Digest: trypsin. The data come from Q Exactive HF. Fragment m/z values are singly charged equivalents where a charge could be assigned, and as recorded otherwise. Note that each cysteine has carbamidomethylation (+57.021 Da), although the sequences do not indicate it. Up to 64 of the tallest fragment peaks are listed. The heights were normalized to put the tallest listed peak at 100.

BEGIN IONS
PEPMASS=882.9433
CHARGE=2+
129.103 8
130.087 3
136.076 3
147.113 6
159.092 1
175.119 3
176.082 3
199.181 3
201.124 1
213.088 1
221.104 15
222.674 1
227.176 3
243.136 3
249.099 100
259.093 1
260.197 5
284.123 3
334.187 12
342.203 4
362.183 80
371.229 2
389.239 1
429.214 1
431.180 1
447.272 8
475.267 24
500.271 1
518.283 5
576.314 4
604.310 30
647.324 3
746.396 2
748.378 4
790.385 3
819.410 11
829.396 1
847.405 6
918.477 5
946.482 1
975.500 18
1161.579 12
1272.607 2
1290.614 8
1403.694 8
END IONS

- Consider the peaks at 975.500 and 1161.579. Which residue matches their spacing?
  Observed difference: 186.079. Matching residue: tryptophan (W). Residue mass: 186.079.

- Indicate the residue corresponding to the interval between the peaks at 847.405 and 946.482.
  The distance between the peaks is 99.077, which fits the residue mass of valine (V), 99.068.

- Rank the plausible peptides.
  (-17.03)-QHILEWGVATEEELK
Certainty: confident, 99%
Runners-up: nothing close

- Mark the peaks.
  y(1)-H2O = 129.10; y(1)-NH3 = 130.09; y(1) = 147.11; immonium W = 159.09; IL-CO internal = 199.18; a(2) = 221.10; IL internal = 227.18; LE internal = 243.14; b(2) = 249.10; EE internal = 259.09; y(2) = 260.20; a(3) = 334.19; b(3) = 362.18; y(3)-H2O = 371.23; y(3) = 389.24; LEW internal = 429.21; ATEE internal = 431.18; a(4) = 447.27; b(4) = 475.27; y(4)-H2O = 500.27; y(4) = 518.28; a(5) = 576.31; b(5) = 604.31; y(5) = 647.32; y(6) = 748.38; b(6) = 790.39; y(7) = 819.41; b(7)-H2O = 829.40; b(7) = 847.41; y(8) = 918.48; b(8) = 946.48; y(9) = 975.50; y(10) = 1161.58; y(11)-H2O = 1272.61; y(11) = 1290.61; y(12) = 1403.69